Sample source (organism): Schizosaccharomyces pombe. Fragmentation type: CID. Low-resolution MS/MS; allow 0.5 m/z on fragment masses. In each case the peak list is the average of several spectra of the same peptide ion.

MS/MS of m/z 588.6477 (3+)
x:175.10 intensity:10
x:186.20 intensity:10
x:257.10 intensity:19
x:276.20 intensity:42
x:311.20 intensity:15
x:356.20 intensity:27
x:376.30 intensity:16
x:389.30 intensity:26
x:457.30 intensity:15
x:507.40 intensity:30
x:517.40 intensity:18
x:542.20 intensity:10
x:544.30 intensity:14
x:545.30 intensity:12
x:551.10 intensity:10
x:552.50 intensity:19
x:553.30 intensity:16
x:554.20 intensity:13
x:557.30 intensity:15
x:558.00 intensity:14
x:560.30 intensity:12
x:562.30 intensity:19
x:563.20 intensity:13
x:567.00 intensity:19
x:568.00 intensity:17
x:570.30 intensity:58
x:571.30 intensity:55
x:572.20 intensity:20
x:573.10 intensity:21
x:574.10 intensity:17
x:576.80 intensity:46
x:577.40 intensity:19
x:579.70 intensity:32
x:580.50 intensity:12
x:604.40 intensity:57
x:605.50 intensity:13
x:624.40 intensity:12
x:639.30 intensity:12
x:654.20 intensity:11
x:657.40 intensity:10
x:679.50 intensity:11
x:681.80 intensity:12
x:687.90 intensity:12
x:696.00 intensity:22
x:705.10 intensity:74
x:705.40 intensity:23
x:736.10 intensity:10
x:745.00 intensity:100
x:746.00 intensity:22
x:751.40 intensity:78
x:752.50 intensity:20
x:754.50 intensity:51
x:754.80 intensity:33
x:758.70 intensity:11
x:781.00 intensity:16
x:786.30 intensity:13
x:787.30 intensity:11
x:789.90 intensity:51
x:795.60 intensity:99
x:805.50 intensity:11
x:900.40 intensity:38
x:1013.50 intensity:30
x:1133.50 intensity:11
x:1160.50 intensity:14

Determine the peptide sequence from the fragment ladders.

The 3+ precursor ion, m/z 588.6477, has neutral mass 1762.921 Da.

y ions, from the C-terminus, starting at water plus a proton (19.018):
y1 175.10: +156.08 = R
y2 276.20: +101.10 = T
y3 389.30: +113.10 = L/I
y4 517.40: +128.10 = K/Q
y5 604.40: +87.00 = S
y6 751.40: +147.00 = F
End of the y ladder to MH+: 1012.53 = residues not identified by this step

The b ladder begins at 1.007 (a proton) and is read from the N-terminus:
b? 257.10: +256.09 = a mass that would fit K/Q + K/Q
b? 356.20: +99.10 = V
b? 457.30: +101.10 = T
b? 544.30: +87.00 = S
b? 657.40: +113.10 = L/I
b? 900.40: +243.00 = tentatively D + K/Q, or E + N, or G + W, or R + S, order unknown
b? 1013.50: +113.10 = L/I

Reading, N- to C-terminus: [256.09]VTSL[243.00]LFS(K/Q)LTR (unresolved stretches are given as masses). Read L as L or I.

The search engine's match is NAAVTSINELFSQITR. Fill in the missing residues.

256.09 Da is NAA, whose residues add up to 256.117.
243.00 Da is NE, whose residues add up to 243.086.
Peptide mass: 1762.921 Da (calculated).

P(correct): 99%
Peak labels: 745.00 = b_14++ | 795.60 = b_15++ | 751.40 = y_6 | 705.10 = y_12++ | 604.40 = y_5 | 789.90 = y_14++ | 754.50 = y_13++ | 276.20 = y_2 | 900.40 = b_9 | 507.40 = b_10++ | 1013.50 = b_10 | 356.20 = b_4 | 389.30 = y_3 | 696.00 = y_12-H2O++ | 752.50 = y_6 isotope | 257.10 = b_3 | 517.40 = y_4 | 376.30 = y_6++ | 457.30 = b_5 | 544.30 = b_6 | 605.50 = y_5 isotope | 624.40 = b_12++ | 639.30 = b_7-H2O | 679.50 = b_13-H2O++ | 657.40 = b_7 | 736.10 = b_14-H2O++ | 175.10 = y_1